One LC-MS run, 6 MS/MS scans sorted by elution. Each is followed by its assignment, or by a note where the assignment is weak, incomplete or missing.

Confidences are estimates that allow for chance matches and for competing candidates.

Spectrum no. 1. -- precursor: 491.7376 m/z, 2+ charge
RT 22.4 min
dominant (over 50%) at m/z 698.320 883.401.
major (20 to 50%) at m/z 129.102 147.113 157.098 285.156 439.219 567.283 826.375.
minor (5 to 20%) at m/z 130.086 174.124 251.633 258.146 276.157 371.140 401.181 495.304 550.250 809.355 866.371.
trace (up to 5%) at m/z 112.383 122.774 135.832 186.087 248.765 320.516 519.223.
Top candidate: VGQMQYEK
Confidence: 99%
Also possible: -
Elemental formula: C42H67N11O14S
Theoretical neutral mass: 981.4590 Da
Marked peaks: 883.40 -> y7, 698.32 -> y5, 157.10 -> b2, 826.38 -> y6, 439.22 -> y3, 285.16 -> b3, 129.10 -> a2, 567.28 -> y4, 147.11 -> y1, 809.36 -> y6-NH3, 866.37 -> y7-NH3, 130.09 -> y1-NH3, 258.15 -> y2-H2O, 276.16 -> y2, 550.25 -> y4-NH3, 186.09 -> int. GQ

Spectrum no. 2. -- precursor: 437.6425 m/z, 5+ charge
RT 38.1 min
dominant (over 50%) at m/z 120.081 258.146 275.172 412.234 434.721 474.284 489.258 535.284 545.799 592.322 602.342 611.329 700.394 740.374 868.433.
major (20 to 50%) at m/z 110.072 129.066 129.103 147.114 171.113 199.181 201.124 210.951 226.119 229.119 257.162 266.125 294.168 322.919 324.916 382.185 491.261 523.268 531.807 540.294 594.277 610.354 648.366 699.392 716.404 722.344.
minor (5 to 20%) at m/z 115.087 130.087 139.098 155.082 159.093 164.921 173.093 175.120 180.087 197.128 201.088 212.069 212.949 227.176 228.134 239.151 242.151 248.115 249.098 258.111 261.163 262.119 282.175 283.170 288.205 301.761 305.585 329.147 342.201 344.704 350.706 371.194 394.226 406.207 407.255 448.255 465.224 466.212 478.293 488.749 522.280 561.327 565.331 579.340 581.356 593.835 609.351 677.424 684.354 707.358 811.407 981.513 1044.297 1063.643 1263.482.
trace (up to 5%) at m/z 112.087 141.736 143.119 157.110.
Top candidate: RHLATHFNLLIGAEAQHQK
Confidence: 99%
Also possible: -
Elemental formula: C97H154N32O26
Theoretical neutral mass: 2183.1712 Da
Marked peaks: 611.33 -> y5, 489.26 -> b8++, 868.43 -> y8, 545.80 -> b9++, 412.23 -> y3, 740.37 -> y6, 602.34 -> b10++, 120.08 -> Imm-F, 275.17 -> y2, 434.72 -> y8++, 258.15 -> y2-NH3, 294.17 -> b2, 199.18 -> int. LL-CO, 110.07 -> Imm-H, 540.29 -> y4, 171.11 -> int. IG, 523.27 -> y4-NH3, 129.07 -> int. GA, 491.26 -> y9++, 266.13 -> int. QH, 147.11 -> y1, 129.10 -> y1-H2O, 257.16 -> y2-H2O, 716.40 -> b6, 579.34 -> b5, 262.12 -> int. FN, 811.41 -> y7, 258.11 -> int. GAE, 406.21 -> y7++, 201.09 -> int. AE, 478.29 -> b4, 407.26 -> b3, 242.15 -> int. IGA, 561.33 -> b5-H2O, 227.18 -> int. LL, 981.51 -> y9, 130.09 -> y1-NH3, 465.22 -> int. AQHQ, 593.84 -> b10-NH3++, 173.09 -> int. AT, 522.28 -> y4-H2O, 371.19 -> int. IGAE, 329.15 -> int. EAQ, 228.13 -> int. NL, 155.08 -> int. AT-H2O, 143.12 -> int. IG-CO, 112.09 -> Imm-R-NH3

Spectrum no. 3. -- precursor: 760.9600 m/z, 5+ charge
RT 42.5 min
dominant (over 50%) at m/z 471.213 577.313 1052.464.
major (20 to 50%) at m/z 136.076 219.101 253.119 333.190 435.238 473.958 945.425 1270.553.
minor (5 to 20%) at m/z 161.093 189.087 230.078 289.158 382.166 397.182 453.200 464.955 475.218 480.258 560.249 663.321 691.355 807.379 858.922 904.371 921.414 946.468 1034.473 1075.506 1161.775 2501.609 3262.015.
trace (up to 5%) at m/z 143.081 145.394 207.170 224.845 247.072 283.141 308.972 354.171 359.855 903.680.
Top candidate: TSEDRAPAESRPFGTLPPRPPGQDTSMDDNPFGTR selected as M+1
Confidence: 40%
Also possible: TSEDRAPAESRPFGTLPPRPPGQ[Deamidated]DTSMDDNPFGTR 20%; none of these 40%
Marked peaks for the first candidate: 577.31 -> y5, 1052.46 -> y9, 333.19 -> y3, 691.36 -> y6, 480.26 -> y4, 1034.47 -> y19-NH3++, 921.41 -> y8, 161.09 -> a2, 189.09 -> b2, 904.37 -> y8-NH3, 946.47 -> b18-H2O++, 289.16 -> y5++, 283.14 -> int. PGQ

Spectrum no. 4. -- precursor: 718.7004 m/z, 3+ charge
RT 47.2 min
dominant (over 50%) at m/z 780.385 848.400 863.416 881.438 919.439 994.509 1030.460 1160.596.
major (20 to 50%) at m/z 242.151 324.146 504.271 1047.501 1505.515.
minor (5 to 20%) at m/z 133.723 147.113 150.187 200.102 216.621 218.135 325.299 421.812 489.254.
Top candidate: HWIASGQTLLQASQQ[Deamidated]DLEK
Confidence: 50%
Also possible: HWIASGQTLLQASQ[Deamidated]QDLEK 45%
Marked peaks for the first candidate: 863.42 -> b8-H2O, 919.44 -> y8, 881.44 -> b8, 994.51 -> b9, 780.39 -> b7, 1030.46 -> y9-NH3, 848.40 -> y7, 1160.60 -> y10, 324.15 -> b2, 1047.50 -> y9, 242.15 -> int. LQ, 504.27 -> y4, 489.25 -> b9-NH3++, 147.11 -> y1, 200.10 -> int. QA

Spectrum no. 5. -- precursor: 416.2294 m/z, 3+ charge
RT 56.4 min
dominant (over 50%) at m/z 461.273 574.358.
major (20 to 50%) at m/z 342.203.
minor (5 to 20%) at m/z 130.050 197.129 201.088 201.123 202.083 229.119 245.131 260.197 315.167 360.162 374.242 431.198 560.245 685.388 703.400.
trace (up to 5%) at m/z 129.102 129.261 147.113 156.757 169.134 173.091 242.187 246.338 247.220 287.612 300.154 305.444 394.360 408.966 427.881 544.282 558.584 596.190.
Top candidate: LDLMAEISNLK
Confidence: 99%
Also possible: -
Elemental formula: C54H95N13O18S
Theoretical neutral mass: 1245.6639 Da
Marked peaks: 461.27 -> y4, 574.36 -> y5, 342.20 -> b3, 431.20 -> int. DLMA, 360.16 -> int. DLM, 260.20 -> y2, 229.12 -> b2, 685.39 -> y6-H2O, 703.40 -> y6, 315.17 -> int. ISN, 201.12 -> a2, 245.13 -> int. LM, 374.24 -> y3, 202.08 -> int. SN, 201.09 -> int. AE, 544.28 -> b5, 147.11 -> y1, 173.09 -> int. AE-CO, 129.10 -> y1-H2O, 242.19 -> y2-H2O

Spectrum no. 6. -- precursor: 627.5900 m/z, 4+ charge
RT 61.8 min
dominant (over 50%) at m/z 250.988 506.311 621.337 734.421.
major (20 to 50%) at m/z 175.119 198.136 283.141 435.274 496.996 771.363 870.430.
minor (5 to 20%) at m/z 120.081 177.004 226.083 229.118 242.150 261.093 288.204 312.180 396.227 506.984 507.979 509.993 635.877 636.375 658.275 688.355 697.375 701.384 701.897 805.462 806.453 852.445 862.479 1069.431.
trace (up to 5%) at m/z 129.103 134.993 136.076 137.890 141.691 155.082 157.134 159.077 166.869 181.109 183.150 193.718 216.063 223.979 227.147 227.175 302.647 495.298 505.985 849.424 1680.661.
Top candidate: [Acetyl]-RKPIMIITEFMENGALDAFLR
Confidence: 90%
Also possible: -
Elemental formula: C113H183N29O31S2
Theoretical neutral mass: 2506.3076 Da
Marked peaks: 621.34 -> y5, 734.42 -> y6, 506.31 -> y4, 175.12 -> y1, 435.27 -> y3, 120.08 -> Imm-F, 862.48 -> y8, 288.20 -> y2, 805.46 -> y7, 229.12 -> int. LD, 261.09 -> int. ME, 242.15 -> int. GAL, 227.18 -> int. II

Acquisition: Material from Homo sapiens was analysed. Protein cleavage by trypsin. MS/MS fragmentation: HCD.